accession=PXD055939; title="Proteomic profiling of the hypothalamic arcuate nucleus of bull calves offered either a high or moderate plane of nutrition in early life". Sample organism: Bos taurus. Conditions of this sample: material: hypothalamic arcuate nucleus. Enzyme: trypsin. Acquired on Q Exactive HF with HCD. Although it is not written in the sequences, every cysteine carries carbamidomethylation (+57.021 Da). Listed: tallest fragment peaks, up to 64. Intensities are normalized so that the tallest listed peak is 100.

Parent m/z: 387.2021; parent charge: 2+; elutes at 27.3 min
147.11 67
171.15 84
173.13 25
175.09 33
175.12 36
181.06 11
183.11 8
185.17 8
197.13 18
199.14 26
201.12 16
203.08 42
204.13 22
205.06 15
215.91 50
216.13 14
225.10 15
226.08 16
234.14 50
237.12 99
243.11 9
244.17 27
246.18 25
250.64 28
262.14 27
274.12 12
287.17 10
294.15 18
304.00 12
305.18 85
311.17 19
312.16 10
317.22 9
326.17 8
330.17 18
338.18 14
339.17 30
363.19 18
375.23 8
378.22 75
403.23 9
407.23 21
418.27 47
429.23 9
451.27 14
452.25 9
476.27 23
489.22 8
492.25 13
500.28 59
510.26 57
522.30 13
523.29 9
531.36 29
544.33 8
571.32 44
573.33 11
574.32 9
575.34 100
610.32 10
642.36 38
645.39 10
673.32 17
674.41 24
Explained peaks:
| m/z | ion |
|---|---|
| 175.12 | y1 |
| 403.23 | y3 |
| 500.28 | y4 |
| 250.64 | y4++ |
| 571.32 | y5 |
| 642.36 | y6 |
| 203.08 | b2 |
| 274.12 | b3 |
| 175.09 | a2 |
Plausible peptides:
  MAAPIDR: 0.99
Modifications: none
Calculated mass: 772.3902 Da
Error: -0.7 ppm
Intensity explained: 18%
Cleavages seen: 5 of 6
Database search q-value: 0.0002
Residues whose order the peaks leave open: I5-D6